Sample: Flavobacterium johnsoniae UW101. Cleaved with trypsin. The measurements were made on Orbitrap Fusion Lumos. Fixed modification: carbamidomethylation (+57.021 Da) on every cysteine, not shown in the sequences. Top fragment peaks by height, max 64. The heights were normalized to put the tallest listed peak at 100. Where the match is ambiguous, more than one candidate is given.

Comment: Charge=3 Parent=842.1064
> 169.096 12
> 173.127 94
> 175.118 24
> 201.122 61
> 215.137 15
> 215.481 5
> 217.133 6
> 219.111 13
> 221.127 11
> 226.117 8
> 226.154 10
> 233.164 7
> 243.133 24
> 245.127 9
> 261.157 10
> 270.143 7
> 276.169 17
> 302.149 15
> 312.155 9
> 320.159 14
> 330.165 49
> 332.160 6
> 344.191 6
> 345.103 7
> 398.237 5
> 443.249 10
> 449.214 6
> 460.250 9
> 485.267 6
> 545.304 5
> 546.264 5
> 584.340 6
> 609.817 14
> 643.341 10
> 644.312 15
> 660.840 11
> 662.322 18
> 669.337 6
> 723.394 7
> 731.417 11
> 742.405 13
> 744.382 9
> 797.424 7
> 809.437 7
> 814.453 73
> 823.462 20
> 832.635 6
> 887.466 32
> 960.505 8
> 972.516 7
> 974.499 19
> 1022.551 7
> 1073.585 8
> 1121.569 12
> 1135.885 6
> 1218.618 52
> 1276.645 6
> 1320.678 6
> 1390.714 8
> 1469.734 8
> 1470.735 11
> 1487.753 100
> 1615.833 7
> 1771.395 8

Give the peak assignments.
175.118 -> y1, 460.250 -> y4, 662.322 -> y5, 887.466 -> y7, 974.499 -> y8, 1121.569 -> y9, 1218.618 -> y10, 609.817 -> y10 2+, 1390.714 -> y12, 1487.753 -> y13, 744.382 -> y13 2+, 1615.833 -> y14, 201.122 -> b2, 330.165 -> b3, 443.249 -> b4, 644.312 -> y5-H2O, 1469.734 -> y13-H2O, 1470.735 -> y13-NH3, 312.155 -> b3-H2O, 643.341 -> b6-H2O, 173.127 -> a2, 169.096 -> int(PA), 215.137 -> int(IE-CO), 217.133 -> int(PF-CO), 219.111 -> int(FA), 226.154 -> int(KP), 233.164 -> int(LF-CO), 243.133 -> int(IE), 245.127 -> int(PF), 261.157 -> int(LF), 270.143 -> int(PAT), 276.169 -> int(FK), 302.149 -> int(FAT-H2O), 320.159 -> int(FAT), 332.160 -> int(PFS), 398.237 -> int(KPAT)

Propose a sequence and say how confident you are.
1. SIELFATFKPATPFSPKW[+15.9949]GLDR | probable, 90%

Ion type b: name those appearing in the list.
b2, b3 and b4.